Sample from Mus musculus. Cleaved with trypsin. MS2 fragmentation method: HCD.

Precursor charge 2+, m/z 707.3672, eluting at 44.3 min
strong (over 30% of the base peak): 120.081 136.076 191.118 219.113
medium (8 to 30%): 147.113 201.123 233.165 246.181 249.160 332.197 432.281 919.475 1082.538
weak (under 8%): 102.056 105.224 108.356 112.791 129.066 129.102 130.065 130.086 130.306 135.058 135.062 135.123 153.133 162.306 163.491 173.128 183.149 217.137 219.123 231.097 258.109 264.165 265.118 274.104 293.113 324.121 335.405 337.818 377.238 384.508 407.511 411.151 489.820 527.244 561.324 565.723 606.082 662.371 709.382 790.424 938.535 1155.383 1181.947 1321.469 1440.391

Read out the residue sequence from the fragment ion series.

The precursor ion (m/z 707.3672, charge 2+) has a neutral mass of 1412.720 Da.

Stepping through the y ions from the C-terminus, beginning from water plus a proton (19.018):
y1 147.113: +128.095 = K
y2 246.181: +99.068 = V
y4 432.281: +186.100 = a mass that would fit S + V
y5 561.324: +129.043 = E
y6 662.371: +101.047 = T
y7 790.424: +128.053 = Q
y8 919.475: +129.051 = E
y9 1082.538: +163.063 = Y
From the last y ion to the intact peptide (MH+): 331.19 = a gap of unknown composition

b ladder (N-terminus first), start = proton (1.007):
b2 219.113: +218.106 = a mass that would fit A + F
b3 332.197: +113.084 = L/I

Partial sequence: <218.106>LYEQTE<186.100>VK. Mass does not tell L from I, so L stands for either.

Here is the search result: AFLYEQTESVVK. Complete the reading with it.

218.106 = AF (calculated 218.106)
186.100 = SV (calculated 186.100)
Calculated mass 1412.719 Da; observed 1412.720 Da.

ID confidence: 0.99
Interpreted peaks: b2 = 219.113 | a2 = 191.118 | immonium F = 120.081 | immonium Y = 136.076 | y8 = 919.475 | y1 = 147.113 | y9 = 1082.538 | b3 = 332.197 | y4 = 432.281 | y2 = 246.181 | y1-NH3 = 130.086 | y1-H2O = 129.102 | immonium E = 102.056 | internal YE = 293.113 | y7 = 790.424 | internal EQ = 258.109 | internal YE-CO = 265.118 | y6 = 662.371 | y5 = 561.324 | internal TE = 231.097